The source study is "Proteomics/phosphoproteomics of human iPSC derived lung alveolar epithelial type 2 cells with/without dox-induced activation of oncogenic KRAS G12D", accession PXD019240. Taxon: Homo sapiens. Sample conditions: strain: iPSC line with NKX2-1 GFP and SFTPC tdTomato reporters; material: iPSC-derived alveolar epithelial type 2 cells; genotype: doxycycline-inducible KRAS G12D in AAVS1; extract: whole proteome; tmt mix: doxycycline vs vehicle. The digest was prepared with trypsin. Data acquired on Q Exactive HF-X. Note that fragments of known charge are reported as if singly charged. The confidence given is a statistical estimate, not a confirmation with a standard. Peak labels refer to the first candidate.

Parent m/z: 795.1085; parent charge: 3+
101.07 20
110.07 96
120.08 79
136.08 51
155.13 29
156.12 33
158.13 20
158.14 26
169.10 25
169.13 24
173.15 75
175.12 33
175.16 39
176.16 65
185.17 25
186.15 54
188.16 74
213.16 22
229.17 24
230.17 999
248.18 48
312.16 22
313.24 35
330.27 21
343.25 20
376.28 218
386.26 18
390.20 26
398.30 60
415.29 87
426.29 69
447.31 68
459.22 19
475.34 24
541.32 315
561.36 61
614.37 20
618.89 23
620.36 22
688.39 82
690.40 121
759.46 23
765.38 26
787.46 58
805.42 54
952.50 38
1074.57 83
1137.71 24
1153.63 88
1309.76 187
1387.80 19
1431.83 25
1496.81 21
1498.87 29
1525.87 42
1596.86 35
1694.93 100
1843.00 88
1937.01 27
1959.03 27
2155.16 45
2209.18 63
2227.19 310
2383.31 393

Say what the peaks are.
376.28: y1, 447.31: y2, 561.36: y3, 690.40: y4, 805.42: y5, 952.50: y6, 1309.76: y7, 1596.86: y10, 1843.00: y12, 426.29: b2, 541.32: b3, 688.39: b4, 787.46: b5, 1074.57: b8, 1431.83: b9, 1937.01: b13, 398.30: a2, 759.46: a5, 2383.31: prec, 620.36: internal-DK(+229.16)F, 120.08: imm. F, 230.17: tag ion

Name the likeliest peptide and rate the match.
(+229.16)-PVDFVTADK(+229.16)FDENAK(+229.16) (prob. 99%)

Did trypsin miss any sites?
Number missed: 1, directly after K9.

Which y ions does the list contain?
y1, y2, y3, y4, y5, y6, y7, y10 and y12.